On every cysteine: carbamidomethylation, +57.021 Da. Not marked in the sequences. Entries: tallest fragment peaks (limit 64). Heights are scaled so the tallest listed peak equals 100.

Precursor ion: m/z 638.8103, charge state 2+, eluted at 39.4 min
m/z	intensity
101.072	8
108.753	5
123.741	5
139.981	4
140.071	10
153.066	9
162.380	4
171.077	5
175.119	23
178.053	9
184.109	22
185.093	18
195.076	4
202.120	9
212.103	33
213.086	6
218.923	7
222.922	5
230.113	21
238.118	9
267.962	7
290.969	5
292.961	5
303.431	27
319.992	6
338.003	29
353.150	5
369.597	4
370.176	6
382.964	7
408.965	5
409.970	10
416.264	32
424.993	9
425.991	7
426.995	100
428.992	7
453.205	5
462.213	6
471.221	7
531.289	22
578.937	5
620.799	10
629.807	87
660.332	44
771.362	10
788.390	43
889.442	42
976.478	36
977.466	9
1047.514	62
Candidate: QTASTQEDQLR
Conf.: 99%
Chemical formula: C50H85N17O22
Calculated mass: 1275.6055 Da
Error: +0.4 ppm
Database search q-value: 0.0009
Neutral mass: 1275.606 Da
Stretches of unproven order: Q1-T2, Q9-L10
Annotated peaks: 175.12 = y1, 416.26 = y3, 531.29 = y4, 660.33 = y5, 788.39 = y6, 889.44 = y7, 976.48 = y8, 1047.51 = y9, 230.11 = b2, 771.36 = y6-NH3, 212.10 = b2-H2O, 213.09 = b2-NH3, 370.18 = b4-H2O, 471.22 = b5-H2O, 101.07 = a1, 202.12 = a2, 629.81 = p-H2O++

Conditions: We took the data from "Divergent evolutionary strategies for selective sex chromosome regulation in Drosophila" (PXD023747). Sample organism: Drosophila virilis. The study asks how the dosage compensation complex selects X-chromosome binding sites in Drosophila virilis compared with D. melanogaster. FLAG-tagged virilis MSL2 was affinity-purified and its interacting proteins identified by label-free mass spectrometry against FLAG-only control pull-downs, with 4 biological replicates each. FLAG pull-down; on-bead trypsin digestion, reduction, alkylation, desalting; Ultimate 3000 nanoLC, 15 cm ReproSil C18-AQ column, 50-min acetonitrile gradient; Q Exactive HF, data-dependent top-10 acquisition, label-free. Conditions of this sample: treatment: FLAG-only control pull-down; extract: anti-FLAG affinity purification, on-bead tryptic digest. Enzyme: trypsin. MS/MS on Q Exactive HF, fragmentation by HCD.